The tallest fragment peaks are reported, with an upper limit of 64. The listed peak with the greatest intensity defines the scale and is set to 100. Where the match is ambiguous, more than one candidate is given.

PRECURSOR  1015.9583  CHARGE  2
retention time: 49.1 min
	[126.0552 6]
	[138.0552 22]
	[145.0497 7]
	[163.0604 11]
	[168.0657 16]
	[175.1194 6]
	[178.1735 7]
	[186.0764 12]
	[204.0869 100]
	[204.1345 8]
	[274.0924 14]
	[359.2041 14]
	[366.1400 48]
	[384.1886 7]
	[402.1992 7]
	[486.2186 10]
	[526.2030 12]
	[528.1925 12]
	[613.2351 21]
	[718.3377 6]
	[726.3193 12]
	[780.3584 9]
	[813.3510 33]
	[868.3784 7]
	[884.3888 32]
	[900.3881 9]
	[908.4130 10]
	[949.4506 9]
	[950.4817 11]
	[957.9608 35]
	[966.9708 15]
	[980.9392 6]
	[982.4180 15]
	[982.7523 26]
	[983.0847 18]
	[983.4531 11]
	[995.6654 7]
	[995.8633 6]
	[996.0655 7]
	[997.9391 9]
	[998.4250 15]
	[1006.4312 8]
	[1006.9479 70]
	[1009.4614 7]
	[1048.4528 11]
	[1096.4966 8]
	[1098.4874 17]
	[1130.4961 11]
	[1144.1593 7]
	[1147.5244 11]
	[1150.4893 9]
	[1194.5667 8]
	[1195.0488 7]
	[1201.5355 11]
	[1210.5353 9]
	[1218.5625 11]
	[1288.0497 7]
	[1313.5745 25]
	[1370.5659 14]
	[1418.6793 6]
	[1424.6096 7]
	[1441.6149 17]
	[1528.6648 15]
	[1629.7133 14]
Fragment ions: 175.12 -> y1 +R, 359.20 -> y3 +PS, 526.20 -> y4 +S[Phospho], 613.24 -> y5 +S, 726.32 -> y6 +L, 813.35 -> y7 +S, 884.39 -> y8 +A, 983.45 -> y9 +V, 1098.49 -> y10 +D, 1313.57 -> y12 +SQ, 1528.66 -> y14 +SQ, 1629.71 -> y15 +T, 908.41 -> y17++ +SV, 402.20 -> b4, 718.34 -> b7 +TSQ, 1048.45 -> b10 +SQD, 1147.52 -> b11 +V, 1218.56 -> b12 +A, 1418.68 -> b14 +SL, 1424.61 -> y13-NH3, 384.19 -> b4-H2O, 486.22 -> b5-NH3, 1130.50 -> b11-NH3, 1201.54 -> b12-NH3, 966.97 -> precursor-H3PO4++, 1006.95 -> precursor-H2O++
Proposed sequence: QSSVTSQSQDVASLSS[Phospho]PSR
Assignment confidence: highly likely, 95%
Chemical formula: C77H132N25O37P
Precursor mass error: +3.3 ppm
Share of listed intensity explained: 42%
Bond coverage: 13 of 18
From protein: Calcium-transporting ATPase (Atp2b2, S4R1C4)
Residues: 1115-1133
Measured neutral mass: 2029.902 Da

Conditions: The protease here was trypsin. The mass spectrometer used was Orbitrap Fusion Lumos, with HCD as the fragmentation method.